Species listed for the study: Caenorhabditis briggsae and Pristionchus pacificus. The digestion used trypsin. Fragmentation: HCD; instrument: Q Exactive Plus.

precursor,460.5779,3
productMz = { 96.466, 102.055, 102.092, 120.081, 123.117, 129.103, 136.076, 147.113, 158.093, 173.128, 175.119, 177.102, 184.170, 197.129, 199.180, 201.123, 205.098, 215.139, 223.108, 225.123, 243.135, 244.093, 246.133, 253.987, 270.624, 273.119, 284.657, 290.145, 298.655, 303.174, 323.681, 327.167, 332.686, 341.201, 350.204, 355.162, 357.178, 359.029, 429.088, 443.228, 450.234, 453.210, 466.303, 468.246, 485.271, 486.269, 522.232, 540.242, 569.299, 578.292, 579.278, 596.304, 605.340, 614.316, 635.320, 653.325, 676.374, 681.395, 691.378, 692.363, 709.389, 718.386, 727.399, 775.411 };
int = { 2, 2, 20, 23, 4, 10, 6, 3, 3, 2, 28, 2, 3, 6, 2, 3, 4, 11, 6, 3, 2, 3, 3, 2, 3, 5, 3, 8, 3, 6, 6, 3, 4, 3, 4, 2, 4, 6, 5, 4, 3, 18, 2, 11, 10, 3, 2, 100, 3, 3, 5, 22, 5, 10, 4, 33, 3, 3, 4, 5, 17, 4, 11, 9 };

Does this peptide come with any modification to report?
No, nothing to report.

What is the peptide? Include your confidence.
ELKDQLLSYDR
Estimated probability: 99%
Other contenders: nothing close

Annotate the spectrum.
540.242 is y4+, 653.325 is y5+, 175.119 is y1+, 596.304 is b5-H2O+, 453.210 is y3+, 709.389 is b6-H2O+, 215.139 is a2+, 468.246 is b4-H2O+, 727.399 is b6+, 485.271 is int(LKDQ), 614.316 is b5+, 290.145 is y2+, 136.076 is immonium Y, 273.119 is y2-NH3+, 635.320 is y5-H2O+, 357.178 is int(DQL), 298.655 is b5-H2O++, 569.299 is y9++, 158.093 is y1-NH3+, 244.093 is int(DQ), 270.624 is y4++, 201.123 is int(LS), 327.167 is y5++, 225.123 is b2-H2O+, 102.055 is a1+, 243.135 is b2+, 522.232 is y4-H2O+, 173.128 is int(LS-CO)

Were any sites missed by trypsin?
After K3; 1 in total.

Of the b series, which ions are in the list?
b2, b5 and b6.